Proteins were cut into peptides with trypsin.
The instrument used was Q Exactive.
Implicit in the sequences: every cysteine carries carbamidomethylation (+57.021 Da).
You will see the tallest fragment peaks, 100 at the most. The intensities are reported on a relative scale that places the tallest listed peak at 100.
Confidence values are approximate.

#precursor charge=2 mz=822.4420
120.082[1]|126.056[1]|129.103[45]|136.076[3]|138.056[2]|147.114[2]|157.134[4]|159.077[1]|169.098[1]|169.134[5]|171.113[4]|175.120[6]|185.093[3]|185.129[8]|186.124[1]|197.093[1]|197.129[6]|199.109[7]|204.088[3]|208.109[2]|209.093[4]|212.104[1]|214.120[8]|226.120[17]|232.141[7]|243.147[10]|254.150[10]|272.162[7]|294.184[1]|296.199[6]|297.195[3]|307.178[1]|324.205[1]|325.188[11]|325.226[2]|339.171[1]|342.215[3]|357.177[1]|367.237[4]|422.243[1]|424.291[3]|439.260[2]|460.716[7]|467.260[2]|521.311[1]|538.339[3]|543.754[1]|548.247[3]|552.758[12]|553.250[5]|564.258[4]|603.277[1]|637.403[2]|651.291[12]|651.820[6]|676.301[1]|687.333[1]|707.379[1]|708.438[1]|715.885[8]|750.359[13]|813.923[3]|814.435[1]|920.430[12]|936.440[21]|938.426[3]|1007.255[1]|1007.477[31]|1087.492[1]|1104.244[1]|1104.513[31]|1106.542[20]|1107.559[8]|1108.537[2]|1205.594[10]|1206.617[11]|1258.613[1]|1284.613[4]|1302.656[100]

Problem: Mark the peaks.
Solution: 175.120 = y1 +R, 564.258 = y5, 651.291 = y6 +S, 750.359 = y7 +V, 936.440 = y8 +W, 1007.477 = y9 +A, 1106.542 = y10 +V, 1302.656 = y12 +PV, 715.885 = y13(2+) +K, 214.120 = b2 +VN, 342.215 = b3 +K, 538.339 = b5 +PV, 637.403 = b6 +V, 708.438 = b7 +A, 707.379 = y13-17(2+), 197.093 = b2-17, 324.205 = b3-18, 325.188 = b3-17, 422.243 = b4-17, 521.311 = b5-17, 186.124 = a2, 813.923 = parent-17(2+), 159.077 = internal GT, 169.134 = internal PV-28, 171.113 = internal VA, 197.129 = internal PV, 243.147 = internal NK, 296.199 = internal PVV, 325.226 = internal KPV, 367.237 = internal PVVA, 424.291 = internal KPVV

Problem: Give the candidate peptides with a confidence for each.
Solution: VNKPVVAWVSGTCAR (prob. 0.99)

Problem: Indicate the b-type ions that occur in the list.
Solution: b2, b3, b5, b6 and b7.

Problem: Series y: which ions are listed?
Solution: y1, y5, y6, y7, y8, y9, y10, y12 and y13.